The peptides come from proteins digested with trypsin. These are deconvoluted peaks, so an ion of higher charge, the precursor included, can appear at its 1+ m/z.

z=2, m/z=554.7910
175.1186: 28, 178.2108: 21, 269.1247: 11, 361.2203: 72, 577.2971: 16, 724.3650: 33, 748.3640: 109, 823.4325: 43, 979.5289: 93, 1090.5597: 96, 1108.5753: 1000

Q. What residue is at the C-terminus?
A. Residue: arginine (R).

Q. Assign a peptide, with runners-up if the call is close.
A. ERVFTDVSR
Probability correct: 0.99

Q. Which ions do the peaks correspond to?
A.
- 175.1186: y1
- 269.1247: b2-NH3
- 361.2203: y3
- 577.2971: y5
- 724.3650: y6
- 748.3640: b6
- 823.4325: y7
- 979.5289: y8
- 1108.5753: precursor

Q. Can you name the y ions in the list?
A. y1, y3, y5, y6, y7 and y8.

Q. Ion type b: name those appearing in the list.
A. b6.

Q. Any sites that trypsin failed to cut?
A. Cleavage was missed after R2, for a total of 1.

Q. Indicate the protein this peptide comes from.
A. Polymerase delta-interacting protein 3-like (LOC113506096, A0A7E5WV90, Trichoplusia ni), residues 110 to 118.